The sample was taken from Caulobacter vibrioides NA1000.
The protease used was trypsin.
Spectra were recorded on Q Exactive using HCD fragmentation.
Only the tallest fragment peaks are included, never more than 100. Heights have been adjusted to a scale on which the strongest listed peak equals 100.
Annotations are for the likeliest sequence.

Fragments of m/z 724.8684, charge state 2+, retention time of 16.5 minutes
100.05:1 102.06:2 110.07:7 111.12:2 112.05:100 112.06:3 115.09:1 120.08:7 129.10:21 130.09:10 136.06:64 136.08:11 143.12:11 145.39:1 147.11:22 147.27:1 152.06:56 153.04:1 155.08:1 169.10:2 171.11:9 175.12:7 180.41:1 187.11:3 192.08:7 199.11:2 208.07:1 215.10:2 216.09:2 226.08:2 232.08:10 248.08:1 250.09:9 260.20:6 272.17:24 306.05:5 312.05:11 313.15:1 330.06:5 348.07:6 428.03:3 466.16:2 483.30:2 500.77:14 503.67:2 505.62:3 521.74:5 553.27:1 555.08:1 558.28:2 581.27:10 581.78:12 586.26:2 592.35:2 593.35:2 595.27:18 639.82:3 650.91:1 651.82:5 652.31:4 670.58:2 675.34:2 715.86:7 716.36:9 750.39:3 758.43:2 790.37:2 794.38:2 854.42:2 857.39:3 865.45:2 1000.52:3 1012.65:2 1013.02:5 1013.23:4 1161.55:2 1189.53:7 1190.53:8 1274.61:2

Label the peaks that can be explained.
147.11,y1
260.20,y2
592.35,y6
1000.52,y9
500.77,y9++
558.28,y10++
639.82,y11++
675.34,y12++
171.11,b2
586.26,b5
857.39,b7
521.74,b10++
1189.53,b11
595.27,b11++
651.82,b12++
129.10,y1-H2O
130.09,y1-NH3
143.12,a2
715.86,prec-H2O++
716.36,prec-NH3++
110.07,Imm-H
120.08,Imm-F
136.08,Imm-Y
1190.53,b11 isotope

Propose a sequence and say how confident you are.
VAYDHRDAGGFIK [99%]

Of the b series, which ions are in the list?
b2, b5, b7, b10, b11 and b12.